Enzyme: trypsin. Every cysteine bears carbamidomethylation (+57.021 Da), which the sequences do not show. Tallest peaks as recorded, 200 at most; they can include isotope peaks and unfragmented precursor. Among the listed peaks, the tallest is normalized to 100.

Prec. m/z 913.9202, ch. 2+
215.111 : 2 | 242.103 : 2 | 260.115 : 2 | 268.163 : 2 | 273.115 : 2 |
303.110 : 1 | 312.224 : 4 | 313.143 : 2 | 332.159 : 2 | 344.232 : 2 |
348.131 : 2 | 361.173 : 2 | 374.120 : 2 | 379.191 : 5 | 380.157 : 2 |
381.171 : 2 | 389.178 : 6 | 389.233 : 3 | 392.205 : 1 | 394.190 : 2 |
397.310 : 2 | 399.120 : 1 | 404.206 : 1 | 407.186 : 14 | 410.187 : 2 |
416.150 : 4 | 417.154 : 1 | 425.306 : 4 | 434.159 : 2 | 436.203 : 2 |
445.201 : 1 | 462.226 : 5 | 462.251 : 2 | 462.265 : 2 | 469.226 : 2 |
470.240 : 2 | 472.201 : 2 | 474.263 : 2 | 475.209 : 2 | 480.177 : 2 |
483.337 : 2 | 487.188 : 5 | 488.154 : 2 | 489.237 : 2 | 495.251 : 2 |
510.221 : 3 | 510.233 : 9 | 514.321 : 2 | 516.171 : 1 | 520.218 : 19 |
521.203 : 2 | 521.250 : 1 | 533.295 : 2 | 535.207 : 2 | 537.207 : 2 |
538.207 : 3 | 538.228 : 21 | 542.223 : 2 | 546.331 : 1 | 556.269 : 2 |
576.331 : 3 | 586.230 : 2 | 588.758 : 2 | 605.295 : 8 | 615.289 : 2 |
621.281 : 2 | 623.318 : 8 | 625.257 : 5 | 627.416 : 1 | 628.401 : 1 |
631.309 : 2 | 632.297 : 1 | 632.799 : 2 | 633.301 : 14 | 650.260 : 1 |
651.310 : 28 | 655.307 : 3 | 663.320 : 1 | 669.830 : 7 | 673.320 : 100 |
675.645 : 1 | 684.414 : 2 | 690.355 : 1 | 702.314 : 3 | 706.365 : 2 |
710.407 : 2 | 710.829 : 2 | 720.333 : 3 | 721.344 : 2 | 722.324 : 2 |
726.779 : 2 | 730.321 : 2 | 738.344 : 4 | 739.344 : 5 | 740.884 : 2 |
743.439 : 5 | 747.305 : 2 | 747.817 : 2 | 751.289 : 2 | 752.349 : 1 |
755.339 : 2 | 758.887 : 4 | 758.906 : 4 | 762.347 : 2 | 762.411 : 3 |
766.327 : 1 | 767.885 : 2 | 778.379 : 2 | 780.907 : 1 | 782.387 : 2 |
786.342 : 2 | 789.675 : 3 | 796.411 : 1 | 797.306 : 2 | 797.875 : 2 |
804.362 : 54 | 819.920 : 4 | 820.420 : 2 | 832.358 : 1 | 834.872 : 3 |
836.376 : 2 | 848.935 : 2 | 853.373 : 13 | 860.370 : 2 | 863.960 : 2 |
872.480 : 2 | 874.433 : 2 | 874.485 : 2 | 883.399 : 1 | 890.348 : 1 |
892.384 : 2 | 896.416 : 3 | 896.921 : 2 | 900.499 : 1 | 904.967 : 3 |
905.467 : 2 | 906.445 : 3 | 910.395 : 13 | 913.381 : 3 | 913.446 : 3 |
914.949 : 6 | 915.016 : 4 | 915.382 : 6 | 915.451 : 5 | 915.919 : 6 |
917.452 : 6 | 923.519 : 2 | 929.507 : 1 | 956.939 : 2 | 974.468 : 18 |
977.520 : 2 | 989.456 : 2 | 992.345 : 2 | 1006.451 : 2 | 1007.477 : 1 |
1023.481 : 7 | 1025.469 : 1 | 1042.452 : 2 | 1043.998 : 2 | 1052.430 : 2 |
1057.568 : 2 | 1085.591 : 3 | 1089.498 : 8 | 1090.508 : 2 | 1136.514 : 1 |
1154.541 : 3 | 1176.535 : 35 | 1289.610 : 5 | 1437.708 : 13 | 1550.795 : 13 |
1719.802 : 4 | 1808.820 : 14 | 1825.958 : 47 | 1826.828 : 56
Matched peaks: 673.32 [y6]; 804.36 [y7]; 917.45 [y8]; 974.47 [y9]; 1089.50 [y10]; 1176.54 [y11]; 588.76 [y11²⁺]; 1289.61 [y12]; 710.83 [y13²⁺]; 834.87 [y15²⁺]; 407.19 [b4]; 538.23 [b5]; 651.31 [b6]; 738.34 [b7]; 853.37 [b8]; 910.40 [b9]; 1023.48 [b10]; 1154.54 [b11]; 215.11 [y2-NH3]; 655.31 [y6-H2O]; 786.34 [y7-H2O]; 702.31 [y13-NH3²⁺]; 389.18 [b4-H2O]; 520.22 [b5-H2O]; 633.30 [b6-H2O]; 720.33 [b7-H2O]; 892.38 [b9-H2O]; 1136.51 [b11-H2O]; 510.23 [a5]; 623.32 [a6]; 1826.83 [parent]; 1090.51 [y10 13C]
Sequences that fit:
#1 SATFMISDGIMPTNEGR | confident
Modified residues: none
Elemental formula: C76H123N21O27S2
Calculated mass: 1825.8339 Da
Mass error: -4.4 ppm
Intensity explained: 53%
Cleavages seen: 9 of 16